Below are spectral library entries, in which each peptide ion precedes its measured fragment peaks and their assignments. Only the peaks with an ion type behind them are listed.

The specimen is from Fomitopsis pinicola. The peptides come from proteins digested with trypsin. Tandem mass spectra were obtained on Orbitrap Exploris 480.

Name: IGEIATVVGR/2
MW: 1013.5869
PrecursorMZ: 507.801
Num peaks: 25
143.118 9 a2
157.133 4 internal-IA-CO
171.113 42 b2
175.120 13 y1
185.129 4 internal-IA
187.070 12 internal-GE
201.123 8 internal-TV
215.115 5 y2-NH3
215.140 11 internal-EI-CO
232.142 10 y2
243.134 5 internal-EI
272.160 16 a3
292.677 3 y6-H2O++
300.156 59 b3
314.183 5 y3-NH3
331.209 13 y3
371.193 5 internal-GEIA
385.246 7 internal-IATV
430.279 12 y4
531.325 46 y5
584.353 10 y6-H2O
602.362 100 y6
715.445 44 y7
844.490 20 y8
901.509 79 y9
How sure: secure, 99%

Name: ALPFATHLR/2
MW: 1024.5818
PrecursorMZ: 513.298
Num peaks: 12
120.081 42 immonium F
157.133 68 a2
175.119 52 y1
217.134 52 internal-PF-CO
245.129 22 internal-PF
372.712 15 y6++
421.236 95 y7++
425.262 17 y3
526.306 16 y4
597.349 78 y5
744.408 100 y6
841.458 76 y7
How sure: secure, 99%

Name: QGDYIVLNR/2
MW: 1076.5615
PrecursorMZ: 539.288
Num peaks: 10
136.076 100 immonium Y
175.119 29 y1
283.104 13 b3-H2O
402.251 34 y3
501.316 62 y4
530.283 34 parent-H2O++
614.403 29 y5
777.474 16 y6
892.490 19 y7
949.499 13 y8
How sure: secure, 99%

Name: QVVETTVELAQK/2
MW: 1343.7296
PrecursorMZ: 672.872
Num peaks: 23
129.102 27 y1-H2O
147.113 27 y1
200.103 13 internal-AQ
200.139 100 a2
210.124 43 b2-H2O
215.139 34 internal-EL-CO
228.135 46 b2
229.118 17 internal-VE
243.133 16 internal-EL
258.145 21 y2-NH3
275.170 15 y2
309.191 12 b3-H2O
310.176 14 b3-NH3
346.208 38 y3
459.294 14 y4
588.341 22 y5
663.868 36 parent-H2O++
687.402 21 y6
788.449 27 y7
869.441 13 b8-NH3
889.495 38 y8
1018.552 28 y9
1117.599 59 y10
How sure: secure, 99%

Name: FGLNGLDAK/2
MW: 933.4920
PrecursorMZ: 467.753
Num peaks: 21
120.081 100 immonium F
129.102 13 y1-H2O
130.086 5 y1-NH3
143.118 5 internal-GL-CO
147.113 7 y1
171.114 3 internal-GL
172.071 4 internal-NG
177.103 12 a2
205.098 14 b2
218.150 15 y2
228.136 4 internal-LN
285.157 4 internal-GLN
333.178 10 y3
400.184 3 internal-NGLD
446.258 4 y4
503.282 12 y5
600.295 4 y6-NH3
617.325 19 y6
730.407 8 y7
770.391 3 b8-H2O
787.431 22 y8
How sure: secure, 99%